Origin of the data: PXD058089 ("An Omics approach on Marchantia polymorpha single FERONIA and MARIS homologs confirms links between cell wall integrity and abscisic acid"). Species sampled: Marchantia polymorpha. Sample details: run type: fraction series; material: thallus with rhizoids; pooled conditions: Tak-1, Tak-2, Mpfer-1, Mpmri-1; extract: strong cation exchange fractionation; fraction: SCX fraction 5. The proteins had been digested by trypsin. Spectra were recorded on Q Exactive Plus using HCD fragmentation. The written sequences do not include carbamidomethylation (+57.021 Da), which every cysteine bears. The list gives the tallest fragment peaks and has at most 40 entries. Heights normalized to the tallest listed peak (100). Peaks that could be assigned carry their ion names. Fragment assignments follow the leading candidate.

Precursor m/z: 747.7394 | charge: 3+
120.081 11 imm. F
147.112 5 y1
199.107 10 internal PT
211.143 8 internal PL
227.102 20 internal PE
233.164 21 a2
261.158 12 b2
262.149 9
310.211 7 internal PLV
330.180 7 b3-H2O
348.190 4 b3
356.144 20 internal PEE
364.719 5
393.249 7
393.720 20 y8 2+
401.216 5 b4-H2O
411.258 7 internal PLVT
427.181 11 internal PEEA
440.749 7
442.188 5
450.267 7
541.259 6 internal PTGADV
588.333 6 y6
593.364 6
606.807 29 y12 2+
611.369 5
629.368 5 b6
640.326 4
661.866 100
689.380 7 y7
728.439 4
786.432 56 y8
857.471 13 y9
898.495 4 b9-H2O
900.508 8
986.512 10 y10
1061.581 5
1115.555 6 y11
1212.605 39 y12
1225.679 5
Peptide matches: {"LFSAPLVTSLPEEAPTGADVVK": "secure, 99%"}
Modified residues: none | Formula: C102H165N23O33 | Calculated monoisotopic mass: 2240.1940 Da | Explained intensity: 66% | Cleavages seen: 11 of 21 | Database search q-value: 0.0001 | Protein match: ubiquitinyl hydrolase 1 (AXG93_3128s1050, A0A176WDZ8) | Position in protein: 638-659 | Stretches of unproven order: L1-F2, A4-L6, V7-L10, G17-V21